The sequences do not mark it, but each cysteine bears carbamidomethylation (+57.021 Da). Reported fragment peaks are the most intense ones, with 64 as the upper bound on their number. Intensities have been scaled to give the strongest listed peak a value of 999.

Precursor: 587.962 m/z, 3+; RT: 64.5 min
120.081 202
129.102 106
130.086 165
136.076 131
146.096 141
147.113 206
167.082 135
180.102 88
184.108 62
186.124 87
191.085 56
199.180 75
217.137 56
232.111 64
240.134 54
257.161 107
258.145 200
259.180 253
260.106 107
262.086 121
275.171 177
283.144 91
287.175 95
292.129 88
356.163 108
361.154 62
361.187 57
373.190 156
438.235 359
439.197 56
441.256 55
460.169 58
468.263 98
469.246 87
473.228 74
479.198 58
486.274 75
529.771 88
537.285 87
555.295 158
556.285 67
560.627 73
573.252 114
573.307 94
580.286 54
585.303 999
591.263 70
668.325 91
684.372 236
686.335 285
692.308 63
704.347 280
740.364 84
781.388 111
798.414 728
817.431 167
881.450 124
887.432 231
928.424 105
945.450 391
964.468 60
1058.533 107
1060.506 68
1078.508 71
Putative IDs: {"QMLISMLM[Oxidation]NVFYQK": "99%"}
Calculated mass: 1760.8664 Da | Explained intensity: 76% | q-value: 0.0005 | From protein: Condensin complex subunit capg-1 (capg-1, G5EFJ4) | Observed mass: 1760.864 Da | Order not shown by the fragments: Q1-M2
Fragment matches:
- y1, 147.113
- y2, 275.171
- y3, 438.235
- y4, 585.303
- y5, 684.372
- y6, 798.414
- y7, 945.450
- y7²⁺, 473.228
- y8, 1058.533
- y8²⁺, 529.771
- b2, 260.106
- b3, 373.190
- b4, 486.274
- b5, 573.307
- b6, 704.347
- b7, 817.431
- b8, 964.468
- b9, 1078.508
- y1-H2O, 129.102
- y1-NH3, 130.086
- y2-H2O, 257.161
- y2-NH3, 258.145
- y6-NH3, 781.388
- y7-CH4SO, 881.450
- y7-NH3, 928.424
- b3-NH3, 356.163
- b4-H2O, 468.263
- b4-NH3, 469.246
- b5-H2O, 555.295
- b5-NH3, 556.285
- b6-H2O, 686.335
- b9-H2O, 1060.506
- a2, 232.111
- int(M[Oxidation]N), 262.086
- int(YQ), 292.129
- int(M[Oxidation]NV), 361.154
- int(NVF), 361.187
- int(FYQ), 439.197
- int(SMLM[Oxidation]), 479.198
- imm(F), 120.081
- imm(Y), 136.076

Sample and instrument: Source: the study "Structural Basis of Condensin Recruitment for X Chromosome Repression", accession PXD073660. Sample organism: Caenorhabditis elegans. Experimental condition: treatment: BS3 cross-linking; dose: 0.5 mM BS3; extract: in-gel trypsin digest of cross-linked bands. Protease: trypsin. The measurements were made on Orbitrap Ascend.